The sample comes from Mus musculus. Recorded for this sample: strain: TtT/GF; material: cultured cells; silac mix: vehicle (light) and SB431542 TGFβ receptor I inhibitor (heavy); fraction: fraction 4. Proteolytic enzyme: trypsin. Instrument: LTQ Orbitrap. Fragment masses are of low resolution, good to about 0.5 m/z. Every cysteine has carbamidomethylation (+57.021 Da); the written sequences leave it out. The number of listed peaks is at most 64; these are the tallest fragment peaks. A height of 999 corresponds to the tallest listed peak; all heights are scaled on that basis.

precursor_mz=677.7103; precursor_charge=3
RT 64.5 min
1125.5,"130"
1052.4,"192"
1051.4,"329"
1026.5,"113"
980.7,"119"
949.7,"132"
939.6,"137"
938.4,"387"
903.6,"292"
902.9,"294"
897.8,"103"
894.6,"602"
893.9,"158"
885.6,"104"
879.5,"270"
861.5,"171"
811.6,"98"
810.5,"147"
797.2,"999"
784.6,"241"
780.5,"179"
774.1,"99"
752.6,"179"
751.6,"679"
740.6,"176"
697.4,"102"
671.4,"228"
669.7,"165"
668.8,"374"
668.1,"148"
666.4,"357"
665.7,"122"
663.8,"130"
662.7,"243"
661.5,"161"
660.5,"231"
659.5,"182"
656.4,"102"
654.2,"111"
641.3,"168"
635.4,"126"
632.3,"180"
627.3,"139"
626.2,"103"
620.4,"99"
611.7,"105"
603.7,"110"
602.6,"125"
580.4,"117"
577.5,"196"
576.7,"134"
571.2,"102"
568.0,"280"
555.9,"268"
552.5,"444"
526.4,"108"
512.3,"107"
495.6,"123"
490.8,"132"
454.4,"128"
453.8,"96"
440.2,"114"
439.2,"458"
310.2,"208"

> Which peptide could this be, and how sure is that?
IIGAVDQIQLTQAQLEER(+6)
Confidence: almost certain, 99%

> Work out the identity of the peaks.
ion	m/z
b15(2+)	797.2
y6	751.6
y3	439.2
y4	552.5
b9	938.4
b10	1051.4
y16(2+)	902.9
y7	879.5
y2	310.2
b10+i	1052.4
y6+i	752.6
b14(2+)	740.6
b16(2+) or y7-H2O	861.5
y11(2+)	668.1
b8	810.5
b5	454.4
y8	980.7
y3+i	440.2
b10(2+)	526.4
y10(2+)	611.7
b7	697.4
b8+i	811.6

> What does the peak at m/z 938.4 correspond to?
That peak, m/z 938.4, is b9: the first 9 residues (IIGAVDQIQ), charge 1+.